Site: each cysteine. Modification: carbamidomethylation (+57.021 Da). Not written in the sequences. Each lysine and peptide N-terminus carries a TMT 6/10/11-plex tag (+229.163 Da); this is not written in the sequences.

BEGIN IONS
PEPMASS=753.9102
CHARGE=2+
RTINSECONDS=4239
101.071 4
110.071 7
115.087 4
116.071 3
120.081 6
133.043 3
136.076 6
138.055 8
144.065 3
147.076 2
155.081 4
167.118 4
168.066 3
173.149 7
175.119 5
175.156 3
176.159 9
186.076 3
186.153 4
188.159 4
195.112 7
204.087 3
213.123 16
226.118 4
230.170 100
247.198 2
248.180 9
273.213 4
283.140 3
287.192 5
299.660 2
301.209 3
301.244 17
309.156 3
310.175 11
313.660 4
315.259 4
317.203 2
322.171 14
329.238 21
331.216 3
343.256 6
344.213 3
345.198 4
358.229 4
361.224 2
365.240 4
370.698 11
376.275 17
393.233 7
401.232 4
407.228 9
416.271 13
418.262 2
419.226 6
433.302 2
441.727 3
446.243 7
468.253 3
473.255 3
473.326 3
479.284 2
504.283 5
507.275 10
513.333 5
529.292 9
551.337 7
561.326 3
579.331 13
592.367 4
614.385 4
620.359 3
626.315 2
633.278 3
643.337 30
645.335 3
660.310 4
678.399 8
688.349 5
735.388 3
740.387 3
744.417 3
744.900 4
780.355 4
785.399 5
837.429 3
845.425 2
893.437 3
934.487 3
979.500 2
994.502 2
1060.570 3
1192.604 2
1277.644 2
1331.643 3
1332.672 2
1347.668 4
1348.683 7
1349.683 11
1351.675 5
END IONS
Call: NECFLTHK - 0.85 / none of these - 0.15
Mods: only the fixed ones; Share of listed intensity explained: 25%; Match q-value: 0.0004; Neutral mass: 1505.806 Da; Order taken from the database: none
Fragment assignments:
y1 +K 376.28
y2 +H 513.33
y3 +T 614.39
b1 +N 344.21
b2 +E 473.26
b3 +C 633.28
b4 +F 780.36
b5 +L 893.44
prec-H2O(2+) 744.90
immonium H 110.07
immonium F 120.08
immonium C(cam) 133.04
cleaved tag 230.17

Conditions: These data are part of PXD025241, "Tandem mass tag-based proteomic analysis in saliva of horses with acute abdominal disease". Species of origin: Equus caballus. The study asks how the salivary proteome of horses changes with acute abdominal disease, to find possible biomarkers. Saliva from diseased horses and healthy horses was labelled with TMT 6-plex and run in multiplexed sets, each containing a pooled internal standard. Saliva collected by Salivette; acetone precipitation, DTT reduction, iodoacetamide alkylation, trypsin digestion, TMT 6-plex labelling with pooled internal standard; nano-LC (UltiMate 3000 RSLCnano) with Q Exactive Plus MS/MS. Sample conditions: material: saliva; mixed conditions: acute abdominal disease and healthy horses with pooled internal standard. Proteins were subjected to digestion with trypsin. The experiment used Q Exactive Plus as its mass spectrometer.